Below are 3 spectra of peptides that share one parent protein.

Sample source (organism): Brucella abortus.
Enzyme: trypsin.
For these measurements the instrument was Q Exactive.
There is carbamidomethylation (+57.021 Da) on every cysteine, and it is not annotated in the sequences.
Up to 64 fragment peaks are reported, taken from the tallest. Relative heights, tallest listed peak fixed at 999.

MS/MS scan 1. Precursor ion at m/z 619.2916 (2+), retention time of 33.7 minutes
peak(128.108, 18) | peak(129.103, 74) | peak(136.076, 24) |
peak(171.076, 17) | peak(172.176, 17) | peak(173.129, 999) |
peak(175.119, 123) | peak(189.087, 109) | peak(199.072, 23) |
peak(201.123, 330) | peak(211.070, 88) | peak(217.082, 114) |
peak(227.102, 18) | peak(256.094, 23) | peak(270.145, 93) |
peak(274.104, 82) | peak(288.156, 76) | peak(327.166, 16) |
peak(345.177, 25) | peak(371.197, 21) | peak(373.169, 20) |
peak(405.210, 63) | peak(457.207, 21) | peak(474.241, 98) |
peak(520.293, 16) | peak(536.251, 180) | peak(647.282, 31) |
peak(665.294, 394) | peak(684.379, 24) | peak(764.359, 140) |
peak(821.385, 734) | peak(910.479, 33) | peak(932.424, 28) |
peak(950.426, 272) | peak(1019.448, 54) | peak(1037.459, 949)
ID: SLSEGVEMTER (prob. 0.99)
Peak annotations:
173.129,a2
175.119,y1
189.087,int. SE-CO
199.072,int. SE-H2O
201.123,b2
217.082,int. SE
256.094,int. SEG-H2O
270.145,b3-H2O
274.104,int. SEG
288.156,b3
405.210,y3
536.251,y4
647.282,y5-H2O
665.294,y5
764.359,y6
821.385,y7
932.424,y8-H2O
950.426,y8
1019.448,y9-H2O
1037.459,y9

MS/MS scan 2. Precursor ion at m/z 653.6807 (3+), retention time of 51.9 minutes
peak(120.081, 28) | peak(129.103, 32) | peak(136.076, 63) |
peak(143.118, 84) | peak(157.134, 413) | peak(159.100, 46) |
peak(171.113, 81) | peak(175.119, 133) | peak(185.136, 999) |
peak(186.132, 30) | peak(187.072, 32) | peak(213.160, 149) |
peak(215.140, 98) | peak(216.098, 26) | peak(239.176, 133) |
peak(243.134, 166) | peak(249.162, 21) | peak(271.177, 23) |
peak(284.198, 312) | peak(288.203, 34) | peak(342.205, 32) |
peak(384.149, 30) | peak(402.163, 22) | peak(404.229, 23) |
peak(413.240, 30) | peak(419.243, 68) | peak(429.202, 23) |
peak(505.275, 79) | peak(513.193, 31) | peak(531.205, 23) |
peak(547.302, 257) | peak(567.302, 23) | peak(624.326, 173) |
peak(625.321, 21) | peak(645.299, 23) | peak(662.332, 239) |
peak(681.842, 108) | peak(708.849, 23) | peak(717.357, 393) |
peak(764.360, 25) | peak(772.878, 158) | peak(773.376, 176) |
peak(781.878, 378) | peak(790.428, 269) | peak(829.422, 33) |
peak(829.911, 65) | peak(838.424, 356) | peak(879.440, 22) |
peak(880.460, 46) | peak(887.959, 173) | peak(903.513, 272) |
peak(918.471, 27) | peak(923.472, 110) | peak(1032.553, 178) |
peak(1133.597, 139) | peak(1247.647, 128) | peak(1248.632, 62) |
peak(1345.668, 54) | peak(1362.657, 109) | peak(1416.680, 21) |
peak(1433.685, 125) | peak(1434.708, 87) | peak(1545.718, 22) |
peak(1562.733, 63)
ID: IAVLEADNTELKDQMLR (prob. 0.99)
Peak annotations:
143.118,int. AV-CO
157.134,a2
171.113,int. AV
175.119,y1
187.072,int. AD
213.160,int. VL
215.140,int. LE-CO
216.098,int. NT
243.134,int. LE
271.177,y2-NH3
284.198,b3
288.203,y2
342.205,int. VLE
402.163,int. ADNT
413.240,int. AVLE
419.243,y3
429.202,int. LEAD
547.302,y4
567.302,y9(2+)
624.326,y10(2+)
645.299,y5-NH3
662.332,y5
681.842,y11(2+)
708.849,y12-NH3(2+)
717.357,y12(2+)
772.878,y13-H2O(2+)
773.376,y13-NH3(2+)
781.878,y13(2+)
790.428,y6
829.422,y14-H2O(2+)
829.911,y14-NH3(2+)
838.424,y14(2+)
879.440,y15-NH3(2+)
887.959,y15(2+)
903.513,y7
923.472,y16(2+)
1032.553,y8
1133.597,y9
1247.647,y10
1345.668,y11-NH3
1362.657,y11
1416.680,y12-NH3
1433.685,y12
1545.718,y13-NH3
1562.733,y13

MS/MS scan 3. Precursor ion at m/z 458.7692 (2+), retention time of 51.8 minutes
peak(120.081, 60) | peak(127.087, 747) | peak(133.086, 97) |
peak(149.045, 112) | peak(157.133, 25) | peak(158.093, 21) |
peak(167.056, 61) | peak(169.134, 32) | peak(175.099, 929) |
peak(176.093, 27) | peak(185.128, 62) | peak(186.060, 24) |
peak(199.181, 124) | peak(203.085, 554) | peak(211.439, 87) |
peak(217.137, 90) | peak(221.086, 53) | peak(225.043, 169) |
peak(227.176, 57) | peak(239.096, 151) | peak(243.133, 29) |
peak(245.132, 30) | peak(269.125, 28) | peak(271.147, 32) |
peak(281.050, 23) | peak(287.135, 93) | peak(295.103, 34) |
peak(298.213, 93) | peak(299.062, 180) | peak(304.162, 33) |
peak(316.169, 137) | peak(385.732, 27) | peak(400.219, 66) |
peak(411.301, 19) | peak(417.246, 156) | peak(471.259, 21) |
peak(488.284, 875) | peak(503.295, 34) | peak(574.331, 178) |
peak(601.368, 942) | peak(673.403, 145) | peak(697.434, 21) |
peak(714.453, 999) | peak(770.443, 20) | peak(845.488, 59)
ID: AMLLALER (prob. 0.99)
Peak annotations:
157.133,int. LA-CO
158.093,y1-NH3
185.128,int. LA
199.181,int. LL-CO
203.085,b2
217.137,int. ML-CO
227.176,int. LL
243.133,int. LE
245.132,int. ML
287.135,y2-NH3
298.213,int. LLA
304.162,y2
316.169,b3
400.219,y3-NH3
417.246,y3
471.259,y4-NH3
488.284,y4
601.368,y5
714.453,y6
845.488,y7

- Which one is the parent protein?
  Protein GrpE (grpE, Q57FK5).

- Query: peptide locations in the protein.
  IAVLEADNTELKDQMLR (58-74), SLSEGVEMTER (132-142), AMLLALER (143-150).

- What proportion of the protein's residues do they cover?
  The protein has 226 residues and they cover 36 of them (16%).